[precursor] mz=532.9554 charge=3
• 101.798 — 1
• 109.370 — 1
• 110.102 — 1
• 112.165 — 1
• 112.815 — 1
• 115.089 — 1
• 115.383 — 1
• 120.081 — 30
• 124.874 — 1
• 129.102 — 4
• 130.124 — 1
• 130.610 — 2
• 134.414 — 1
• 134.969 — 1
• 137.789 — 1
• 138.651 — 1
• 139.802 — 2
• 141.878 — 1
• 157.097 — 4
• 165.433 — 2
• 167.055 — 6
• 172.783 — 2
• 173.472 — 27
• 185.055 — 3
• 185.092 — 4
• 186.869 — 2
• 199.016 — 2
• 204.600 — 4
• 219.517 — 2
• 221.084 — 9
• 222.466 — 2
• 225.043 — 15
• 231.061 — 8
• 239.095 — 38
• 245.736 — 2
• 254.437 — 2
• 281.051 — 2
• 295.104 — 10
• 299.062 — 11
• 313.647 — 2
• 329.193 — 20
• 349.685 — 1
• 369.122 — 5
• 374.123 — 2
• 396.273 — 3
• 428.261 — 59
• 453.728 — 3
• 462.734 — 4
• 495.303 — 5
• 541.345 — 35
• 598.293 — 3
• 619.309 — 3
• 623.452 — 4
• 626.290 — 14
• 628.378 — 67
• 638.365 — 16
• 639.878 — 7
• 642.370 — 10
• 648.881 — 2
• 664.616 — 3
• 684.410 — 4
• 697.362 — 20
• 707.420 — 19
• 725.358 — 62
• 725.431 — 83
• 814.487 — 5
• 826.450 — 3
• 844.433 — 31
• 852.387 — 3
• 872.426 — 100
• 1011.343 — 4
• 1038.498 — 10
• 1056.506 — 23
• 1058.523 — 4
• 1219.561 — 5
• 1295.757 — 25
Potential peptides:
#1 DDAPRAVFPSIVGRP (high, 99%)
PTMs: none | Chemical formula: C71H113N21O21 | Monoisotopic mass: 1595.8420 Da | Explained intensity: 71% | Cleavages seen: 9 of 14 | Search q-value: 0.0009
What each peak is: y3+ at 329.193 | y4+ at 428.261 | y5+ at 541.345 | y6+ at 628.378 | y7+ at 725.431 | y12+ at 1295.757 | b2+ at 231.061 | b6+ at 626.290 | b6++ at 313.647 | b7+ at 725.358 | b8+ at 872.426 | b10+ at 1056.506 | y7-H2O+ at 707.420 | b10-H2O+ at 1038.498 | a6+ at 598.293 | a7+ at 697.362 | a8+ at 844.433 | internal-VG-CO at 129.102 | internal-VG at 157.097 | internal-PS at 185.092 | F immonium at 120.081

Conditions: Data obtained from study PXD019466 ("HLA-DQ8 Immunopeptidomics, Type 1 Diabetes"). Sample source (organism): Homo sapiens. Recorded for this sample: material: B lymphoblastoid cells (EBV-transformed), HLA-DQ8 immunopurified peptides; extract: anti-HLA-DQ immunoaffinity, acid elution. These are peptides measured without any protease digest. Source instrument: Orbitrap Fusion.